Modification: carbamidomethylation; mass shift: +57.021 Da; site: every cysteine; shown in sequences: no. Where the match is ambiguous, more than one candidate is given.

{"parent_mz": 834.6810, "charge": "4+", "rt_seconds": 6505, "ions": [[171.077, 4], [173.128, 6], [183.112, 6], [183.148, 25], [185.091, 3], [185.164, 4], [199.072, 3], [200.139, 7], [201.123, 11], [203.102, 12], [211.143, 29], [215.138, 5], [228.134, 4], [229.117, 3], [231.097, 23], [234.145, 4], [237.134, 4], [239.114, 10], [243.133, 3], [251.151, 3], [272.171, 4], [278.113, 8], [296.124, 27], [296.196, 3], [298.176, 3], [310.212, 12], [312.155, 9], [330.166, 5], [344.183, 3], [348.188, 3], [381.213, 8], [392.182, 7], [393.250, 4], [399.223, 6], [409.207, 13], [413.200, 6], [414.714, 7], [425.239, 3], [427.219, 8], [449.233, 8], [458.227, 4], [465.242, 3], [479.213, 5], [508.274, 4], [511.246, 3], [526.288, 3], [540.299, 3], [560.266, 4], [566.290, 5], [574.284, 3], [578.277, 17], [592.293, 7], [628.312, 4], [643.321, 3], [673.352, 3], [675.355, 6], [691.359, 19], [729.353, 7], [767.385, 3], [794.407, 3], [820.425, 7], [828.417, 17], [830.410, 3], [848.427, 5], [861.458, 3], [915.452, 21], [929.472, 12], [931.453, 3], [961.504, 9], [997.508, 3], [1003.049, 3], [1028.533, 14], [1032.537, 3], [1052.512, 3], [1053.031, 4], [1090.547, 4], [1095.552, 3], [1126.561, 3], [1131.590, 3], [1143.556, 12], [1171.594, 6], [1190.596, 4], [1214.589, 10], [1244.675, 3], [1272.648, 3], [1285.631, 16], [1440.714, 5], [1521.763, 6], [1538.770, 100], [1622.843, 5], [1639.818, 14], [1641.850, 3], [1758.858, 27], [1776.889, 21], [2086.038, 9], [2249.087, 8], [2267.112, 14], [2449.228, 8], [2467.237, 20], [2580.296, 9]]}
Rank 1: ESPLVTELSLYDIVHTPGVAADLSHIETNSK
Estimated confidence: 99%
Monoisotopic mass: 3334.6933 Da | Error: +0.5 ppm | Intensity explained: 80% | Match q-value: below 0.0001 | Source protein: Malate dehydrogenase (g.17591, A0A1B6F1E5) | Position in protein: 50-80 | Order not fixed by the main ion series: E1-L4, T6-E7, Y11-V14, P17-V19, S30-K31
Fragment ions:
1538.770  y15
211.143  int(PL)
296.124  b3-H2O
1758.858  y17-H2O
183.148  int(PL-CO)
231.097  int(TE)
1776.889  y17
915.452  y8
2467.237  y23
691.359  y6
578.277  y5
828.417  y7
1285.631  y12
1639.818  y16
2267.112  y21
1028.533  y9
409.207  b4-H2O
929.472  y18-H2O^2+
310.212  int(PLV)
1143.556  y10
203.102  int(TE-CO)
201.123  int(VT)
239.114  int(HT)
1214.589  y11
312.155  int(VTE-H2O)
2580.296  y24
2086.038  y20-H2O
2249.087  y21-H2O
449.233  y4
427.219  b4
2449.228  y23-H2O
414.714  y7^2+
392.182  int(LYD)
820.425  y16^2+
173.128  int(VT-CO)
183.112  int(VT-H2O)
399.223  a4
1521.763  y15-NH3
479.213  int(SLYD)
330.166  int(VTE)
215.138  int(EL-CO)
560.266  y5-H2O
1190.596  y22^2+
228.134  int(GVA)
237.134  int(VH)
234.145  y2
508.274  b5-H2O
458.227  y8^2+
673.352  y6-H2O
348.188  y3
229.117  int(DI)
298.176  int(SPL)
251.151  int(HI)
526.288  b5
199.072  b2-H2O
643.321  y12^2+
185.091  int(SP)
243.133  int(EL)
830.410  precursor-NH3^4+
511.246  int(PGVAAD)
344.183  int(TEL)
465.242  int(DIVH)
540.299  int(PLVTE)

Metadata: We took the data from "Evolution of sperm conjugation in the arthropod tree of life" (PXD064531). Sample conditions: organism: Cuerna striata; material: spermatostyles (pooled from several males); extract: SDS-PAGE gel slice, in-gel tryptic digest; fraction: gel slice 2. Proteins were subjected to digestion with trypsin. Instrument: Orbitrap Fusion Lumos.